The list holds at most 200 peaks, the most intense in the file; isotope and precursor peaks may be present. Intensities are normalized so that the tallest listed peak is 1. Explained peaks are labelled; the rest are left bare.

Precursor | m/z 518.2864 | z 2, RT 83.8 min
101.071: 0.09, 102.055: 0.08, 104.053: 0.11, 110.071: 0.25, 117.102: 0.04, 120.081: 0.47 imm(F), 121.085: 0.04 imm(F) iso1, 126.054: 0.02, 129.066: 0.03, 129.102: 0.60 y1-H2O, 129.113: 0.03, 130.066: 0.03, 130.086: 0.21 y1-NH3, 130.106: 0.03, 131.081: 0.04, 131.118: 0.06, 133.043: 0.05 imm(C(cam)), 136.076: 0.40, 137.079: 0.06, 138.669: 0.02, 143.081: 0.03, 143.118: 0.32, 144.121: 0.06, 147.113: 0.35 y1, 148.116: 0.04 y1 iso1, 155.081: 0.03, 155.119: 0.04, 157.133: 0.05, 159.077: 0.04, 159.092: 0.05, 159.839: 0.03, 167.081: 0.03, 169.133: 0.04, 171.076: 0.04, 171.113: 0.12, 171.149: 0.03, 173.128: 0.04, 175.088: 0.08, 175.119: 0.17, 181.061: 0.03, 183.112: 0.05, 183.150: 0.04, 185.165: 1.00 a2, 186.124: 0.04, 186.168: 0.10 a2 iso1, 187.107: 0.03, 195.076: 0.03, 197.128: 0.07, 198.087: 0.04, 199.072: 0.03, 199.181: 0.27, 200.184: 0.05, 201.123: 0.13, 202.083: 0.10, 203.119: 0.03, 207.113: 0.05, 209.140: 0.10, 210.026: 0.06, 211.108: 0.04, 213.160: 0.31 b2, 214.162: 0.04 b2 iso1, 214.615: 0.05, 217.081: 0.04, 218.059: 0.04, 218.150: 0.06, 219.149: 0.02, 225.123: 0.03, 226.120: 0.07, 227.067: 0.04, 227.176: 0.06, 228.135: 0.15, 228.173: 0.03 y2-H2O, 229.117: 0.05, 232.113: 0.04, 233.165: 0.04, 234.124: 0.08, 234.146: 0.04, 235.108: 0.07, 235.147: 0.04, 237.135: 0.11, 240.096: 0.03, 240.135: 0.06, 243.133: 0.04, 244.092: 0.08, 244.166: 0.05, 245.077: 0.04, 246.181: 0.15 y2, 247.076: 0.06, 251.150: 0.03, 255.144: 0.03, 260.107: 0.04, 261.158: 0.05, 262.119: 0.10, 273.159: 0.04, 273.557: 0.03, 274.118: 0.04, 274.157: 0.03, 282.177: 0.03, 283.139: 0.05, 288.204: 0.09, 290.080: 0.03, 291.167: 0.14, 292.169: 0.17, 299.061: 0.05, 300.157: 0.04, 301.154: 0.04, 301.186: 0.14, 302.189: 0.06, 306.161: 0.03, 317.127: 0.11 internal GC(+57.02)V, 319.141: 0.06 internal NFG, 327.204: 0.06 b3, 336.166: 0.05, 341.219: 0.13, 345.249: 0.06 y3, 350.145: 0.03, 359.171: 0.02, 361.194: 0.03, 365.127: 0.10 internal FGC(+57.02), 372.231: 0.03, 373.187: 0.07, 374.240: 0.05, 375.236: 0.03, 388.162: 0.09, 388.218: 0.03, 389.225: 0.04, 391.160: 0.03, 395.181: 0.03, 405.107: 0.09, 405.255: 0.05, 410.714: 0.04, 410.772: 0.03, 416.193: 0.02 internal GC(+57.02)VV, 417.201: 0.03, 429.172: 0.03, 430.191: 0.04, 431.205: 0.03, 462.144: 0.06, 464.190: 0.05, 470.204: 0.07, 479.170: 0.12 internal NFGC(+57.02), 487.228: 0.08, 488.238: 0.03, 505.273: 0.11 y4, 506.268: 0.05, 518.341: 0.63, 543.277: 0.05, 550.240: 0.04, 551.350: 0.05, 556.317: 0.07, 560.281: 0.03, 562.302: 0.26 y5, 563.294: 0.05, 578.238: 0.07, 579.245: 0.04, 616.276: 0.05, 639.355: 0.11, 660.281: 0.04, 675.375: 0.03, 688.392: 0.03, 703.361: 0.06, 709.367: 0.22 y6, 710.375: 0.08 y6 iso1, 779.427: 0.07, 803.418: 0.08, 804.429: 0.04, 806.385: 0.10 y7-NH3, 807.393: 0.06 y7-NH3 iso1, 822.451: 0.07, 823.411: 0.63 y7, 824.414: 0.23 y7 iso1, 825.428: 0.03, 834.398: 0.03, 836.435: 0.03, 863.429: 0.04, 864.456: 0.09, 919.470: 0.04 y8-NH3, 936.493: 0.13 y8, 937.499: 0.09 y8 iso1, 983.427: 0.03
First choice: VLNFGC(+57.02)VVK
Estimated confidence: very strong, 99%
Mods: carbamidomethylation on C6; Formula: C47H78N12O12S; Calculated monoisotopic mass: 1034.5583 Da; Error: -0.0 ppm; Bond coverage: 8 of 8; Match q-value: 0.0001; Observed mass: 1034.558 Da

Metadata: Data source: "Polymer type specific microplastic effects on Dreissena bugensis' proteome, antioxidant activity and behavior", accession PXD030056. The material is from Dreissena rostriformis bugensis. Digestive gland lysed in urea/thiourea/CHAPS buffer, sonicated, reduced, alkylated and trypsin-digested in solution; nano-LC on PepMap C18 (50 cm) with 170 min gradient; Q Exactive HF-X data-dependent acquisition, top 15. Sample details: material: digestive gland. Proteins were cut into peptides with trypsin. Note that the instrument was Q Exactive HF-X.